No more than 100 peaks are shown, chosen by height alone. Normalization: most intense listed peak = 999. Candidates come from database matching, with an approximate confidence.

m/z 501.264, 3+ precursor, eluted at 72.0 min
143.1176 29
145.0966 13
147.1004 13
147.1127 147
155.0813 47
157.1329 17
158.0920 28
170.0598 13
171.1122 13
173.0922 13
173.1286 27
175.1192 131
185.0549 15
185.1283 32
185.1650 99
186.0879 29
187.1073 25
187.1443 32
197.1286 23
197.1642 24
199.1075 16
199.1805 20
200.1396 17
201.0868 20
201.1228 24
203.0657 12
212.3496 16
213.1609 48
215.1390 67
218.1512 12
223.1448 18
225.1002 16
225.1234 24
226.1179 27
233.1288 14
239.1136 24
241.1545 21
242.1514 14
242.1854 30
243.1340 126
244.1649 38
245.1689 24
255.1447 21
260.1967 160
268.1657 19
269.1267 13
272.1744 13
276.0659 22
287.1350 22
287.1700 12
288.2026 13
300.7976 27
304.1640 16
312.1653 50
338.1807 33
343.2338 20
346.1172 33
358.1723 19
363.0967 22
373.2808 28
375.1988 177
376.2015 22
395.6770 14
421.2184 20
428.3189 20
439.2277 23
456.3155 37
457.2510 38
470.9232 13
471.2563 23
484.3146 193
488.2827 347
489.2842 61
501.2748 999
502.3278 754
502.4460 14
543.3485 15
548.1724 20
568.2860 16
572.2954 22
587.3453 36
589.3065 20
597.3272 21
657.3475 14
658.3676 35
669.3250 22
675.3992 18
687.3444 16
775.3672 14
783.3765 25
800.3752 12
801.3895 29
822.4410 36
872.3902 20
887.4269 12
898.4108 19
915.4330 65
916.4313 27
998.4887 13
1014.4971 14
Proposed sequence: SLHTFTNNVIAER
Probability correct: 0.99
Mods: none | Chemical formula: C65H104N20O21 | Theoretical neutral mass: 1500.7685 Da | Residues whose order the peaks leave open: S1-L2, F5-T6
Explained peaks:
- y4, 488.2827
- y3, 375.1988
- y1, 175.1192
- b8, 915.4330
- y4+i, 489.2842
- y5, 587.3453
- b3, 338.1807
- b7, 801.3895
- y1-17, 158.0920
- b8+i, 916.4313
- a2, 173.1286
- b7-18, 783.3765
- b2, 201.1228
- y4-17, 471.2563
- b4, 439.2277
- y2-17, 287.1350
- y3+i, 376.2015
- b6-18, 669.3250
- b4-18, 421.2184
- y3-17, 358.1723
- b8-17, 898.4108
- b6, 687.3444
- b5-18, 568.2860
- y2, 304.1640
- b9, 1014.4971

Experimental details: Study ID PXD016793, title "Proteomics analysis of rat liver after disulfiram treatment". The sample comes from Rattus norvegicus. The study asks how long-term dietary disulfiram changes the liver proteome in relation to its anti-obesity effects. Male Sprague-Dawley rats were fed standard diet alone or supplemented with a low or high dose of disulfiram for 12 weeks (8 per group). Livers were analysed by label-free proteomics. Conditions of this sample: strain: Sprague-Dawley; material: liver; treatment: none (standard diet alone); dose: 0 mg/kg body weight; medium: standard diet; time: 12 weeks. Digestion protease: trypsin. The spectra come from Q Exactive, and fragmentation was by HCD.